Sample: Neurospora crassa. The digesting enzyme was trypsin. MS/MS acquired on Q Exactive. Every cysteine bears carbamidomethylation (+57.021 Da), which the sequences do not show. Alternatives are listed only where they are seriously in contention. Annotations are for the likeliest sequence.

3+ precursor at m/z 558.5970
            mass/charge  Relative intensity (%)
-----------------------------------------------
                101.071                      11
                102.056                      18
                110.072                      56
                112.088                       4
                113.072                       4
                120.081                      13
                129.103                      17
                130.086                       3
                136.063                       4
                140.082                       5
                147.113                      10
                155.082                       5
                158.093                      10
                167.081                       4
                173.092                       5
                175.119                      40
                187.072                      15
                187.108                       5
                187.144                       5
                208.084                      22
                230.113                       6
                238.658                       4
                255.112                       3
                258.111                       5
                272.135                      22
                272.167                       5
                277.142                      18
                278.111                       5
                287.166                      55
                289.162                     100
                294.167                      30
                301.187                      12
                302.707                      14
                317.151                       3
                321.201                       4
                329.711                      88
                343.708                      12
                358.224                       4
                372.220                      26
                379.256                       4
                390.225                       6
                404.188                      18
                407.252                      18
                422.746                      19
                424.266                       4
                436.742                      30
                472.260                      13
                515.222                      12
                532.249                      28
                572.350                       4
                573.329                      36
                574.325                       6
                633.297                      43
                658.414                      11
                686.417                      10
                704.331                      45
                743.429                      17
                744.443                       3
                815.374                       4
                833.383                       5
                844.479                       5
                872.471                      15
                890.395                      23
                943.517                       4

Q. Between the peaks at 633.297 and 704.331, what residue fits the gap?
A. A difference of 71.034 is observed; it matches alanine (A), residue mass 71.037.

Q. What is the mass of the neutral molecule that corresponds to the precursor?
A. 1672.769 Da. Working: subtract the proton mass 1.00728 from the m/z, then multiply by 3.

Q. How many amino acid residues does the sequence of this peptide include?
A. The peptide is 14 residues long.

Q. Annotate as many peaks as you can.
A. 175.12 y1 +R | 289.16 y2 +N | 404.19 y3 +D | 532.25 y4 +Q | 633.30 y5 +T | 317.15 y5++ | 704.33 y6 +A | 833.38 y7 +E | 890.40 y8 +G | 294.17 b2 +HR | 407.25 b3 +L | 158.09 y1-NH3 | 272.14 y2-NH3 | 515.22 y4-NH3 | 258.11 y4-NH3++ | 815.37 y7-H2O | 277.14 b2-NH3 | 390.23 b3-NH3 | 573.33 b5-H3PO4 | 287.17 b5-H3PO4++ | 686.42 b6-H3PO4 | 343.71 b6-H3PO4++ | 743.43 b7-H3PO4 | 372.22 b7-H3PO4++ | 872.47 b8-H3PO4 | 436.74 b8-H3PO4++ | 943.52 b9-H3PO4 | 472.26 b9-H3PO4++ | 379.26 a3 | 155.08 int AT-H2O | 173.09 int AT | 187.07 int GE | 230.11 int TQ | 101.07 immonium Q | 102.06 immonium E | 110.07 immonium H | 112.09 immonium R-NH3

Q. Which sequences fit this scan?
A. HRLPS[+79.9663]IGEATQDNR
Estimated probability: 0.99
Also possible: none

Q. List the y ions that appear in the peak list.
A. y1, y2, y3, y4, y5, y6, y7 and y8.

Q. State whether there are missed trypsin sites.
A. The peptide has 1, after R2.